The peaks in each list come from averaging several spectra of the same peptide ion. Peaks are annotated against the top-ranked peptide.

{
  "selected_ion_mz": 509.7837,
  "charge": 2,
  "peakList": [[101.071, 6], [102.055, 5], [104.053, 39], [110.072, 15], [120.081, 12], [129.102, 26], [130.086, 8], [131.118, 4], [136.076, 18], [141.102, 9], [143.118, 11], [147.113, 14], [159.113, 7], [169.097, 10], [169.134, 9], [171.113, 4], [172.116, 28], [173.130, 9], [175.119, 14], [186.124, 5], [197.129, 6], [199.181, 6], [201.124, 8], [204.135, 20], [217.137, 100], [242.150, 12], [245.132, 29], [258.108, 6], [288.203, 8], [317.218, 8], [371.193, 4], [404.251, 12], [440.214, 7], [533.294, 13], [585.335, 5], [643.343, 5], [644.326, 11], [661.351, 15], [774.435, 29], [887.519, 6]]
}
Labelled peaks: immonium Q 101.071; immonium E 102.055; immonium M 104.053; y1-18 129.102; y1-17 130.086; internal IG-28 143.118; y1 147.113; internal IG 171.113; internal SI-28 173.130; y2-18 186.124; internal SI 201.124; y2 204.135; a2 217.137; internal LQ 242.150; b2 245.132; internal QE 258.108; y3 317.218; internal LQE 371.193; y4 404.251; y5 533.294; y6-18 643.343; y6-17 644.326; y6 661.351; y7 774.435; y8 887.519
Peptide: MLLQESIGK, 99%
Modified residues: none; Intensity explained: 72%; Source protein: NADH-quinone oxidoreductase subunit B (nuoB, P0AFC7); Residues: 170-178; Organism: Escherichia coli

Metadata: This sample is of Escherichia coli origin. The technique used to fragment the peptides was HCD.